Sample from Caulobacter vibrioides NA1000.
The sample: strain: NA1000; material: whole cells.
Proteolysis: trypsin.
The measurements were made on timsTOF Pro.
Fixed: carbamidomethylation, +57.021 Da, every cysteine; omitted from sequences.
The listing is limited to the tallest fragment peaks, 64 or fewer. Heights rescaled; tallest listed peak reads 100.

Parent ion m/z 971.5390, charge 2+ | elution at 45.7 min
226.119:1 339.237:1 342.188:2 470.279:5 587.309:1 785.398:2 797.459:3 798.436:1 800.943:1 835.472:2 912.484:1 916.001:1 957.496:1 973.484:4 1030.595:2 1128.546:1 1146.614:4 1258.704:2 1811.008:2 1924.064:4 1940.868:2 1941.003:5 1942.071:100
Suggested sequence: MPLKDVIDLSINEIVSR
Estimated confidence: good
Modified residues: none; Theoretical neutral mass: 1941.0605 Da; Explained intensity: 79%; Neutral mass: 1941.063 Da; Residues the ladder does not order: P2-L3, D5-V6, L9-R17
What each peak is: 1942.071 -> precursor, 470.279 -> b4, 797.459 -> b7, 1811.008 -> y16, 342.188 -> b3, 1258.704 -> y11, 1030.595 -> y9, 912.484 -> b8, 800.943 -> y14^2